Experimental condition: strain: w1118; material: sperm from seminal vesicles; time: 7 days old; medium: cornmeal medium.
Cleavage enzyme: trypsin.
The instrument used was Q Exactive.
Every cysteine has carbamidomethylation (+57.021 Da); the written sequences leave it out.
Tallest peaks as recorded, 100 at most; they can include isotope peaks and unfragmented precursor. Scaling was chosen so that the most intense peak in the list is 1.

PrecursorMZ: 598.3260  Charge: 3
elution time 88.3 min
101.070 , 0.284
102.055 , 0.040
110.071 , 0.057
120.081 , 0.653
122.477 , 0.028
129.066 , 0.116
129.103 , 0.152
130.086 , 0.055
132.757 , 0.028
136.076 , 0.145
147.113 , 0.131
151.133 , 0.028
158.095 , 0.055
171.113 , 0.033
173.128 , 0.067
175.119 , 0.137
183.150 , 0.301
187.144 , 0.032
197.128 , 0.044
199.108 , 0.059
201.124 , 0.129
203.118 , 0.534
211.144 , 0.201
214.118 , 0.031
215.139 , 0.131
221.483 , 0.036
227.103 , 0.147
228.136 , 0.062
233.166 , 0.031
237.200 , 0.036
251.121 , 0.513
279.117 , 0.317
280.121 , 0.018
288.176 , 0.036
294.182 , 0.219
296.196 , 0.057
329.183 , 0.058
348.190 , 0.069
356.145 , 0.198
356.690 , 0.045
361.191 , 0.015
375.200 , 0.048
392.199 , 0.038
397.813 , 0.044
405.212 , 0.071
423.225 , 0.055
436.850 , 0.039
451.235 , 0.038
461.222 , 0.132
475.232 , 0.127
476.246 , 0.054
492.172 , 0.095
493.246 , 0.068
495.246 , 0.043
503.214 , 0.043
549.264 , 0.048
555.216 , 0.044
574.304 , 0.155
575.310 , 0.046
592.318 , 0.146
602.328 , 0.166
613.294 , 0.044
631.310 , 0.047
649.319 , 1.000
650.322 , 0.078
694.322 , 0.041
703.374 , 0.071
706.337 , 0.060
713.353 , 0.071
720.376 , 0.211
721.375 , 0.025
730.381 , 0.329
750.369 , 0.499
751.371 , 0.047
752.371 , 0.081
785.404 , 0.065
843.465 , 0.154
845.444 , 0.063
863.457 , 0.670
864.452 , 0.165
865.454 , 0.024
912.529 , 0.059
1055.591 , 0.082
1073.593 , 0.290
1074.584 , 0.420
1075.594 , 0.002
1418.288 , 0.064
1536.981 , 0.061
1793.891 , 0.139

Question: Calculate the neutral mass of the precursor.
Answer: By the relation M = (m/z − 1.00728) × 3, M is 1791.956 Da.

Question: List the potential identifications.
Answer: FMITVQPLLTPEEFK
Est. probability: 99%
Runners-up: none close

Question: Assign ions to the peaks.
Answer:
mz,ion
147.11,y1
294.18,y2
423.23,y3
649.32,y5
750.37,y6
863.46,y7
1073.59,y9
279.12,b2
392.20,b3
493.25,b4
592.32,b5
720.38,b6
129.10,y1-H2O
130.09,y1-NH3
405.21,y3-H2O
631.31,y5-H2O
845.44,y7-H2O
1055.59,y9-H2O
574.30,b5-H2O
251.12,a2
171.11,internal TP-CO
173.13,internal TV-CO
183.15,internal PL-CO
187.14,internal IT-CO
197.13,internal IT-H2O
199.11,internal TP
201.12,internal TV
211.14,internal PL
215.14,internal IT
227.10,internal PE
228.14,internal VQ
329.18,internal TVQ
356.15,internal PEE
503.21,internal PEEF
101.07,imm. Q
102.06,imm. E
120.08,imm. F
280.12,b2 13C
575.31,b5-H2O 13C
650.32,y5 13C
721.38,b6 13C
751.37,y6 13C

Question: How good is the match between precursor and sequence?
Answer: A theoretical m/z of 598.3233 puts the error at +4.5 ppm.

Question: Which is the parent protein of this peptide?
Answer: Choline/carnitine acyltransferase domain-containing protein (Dmel\CG5265, Q9VEM4), residues 64 to 78.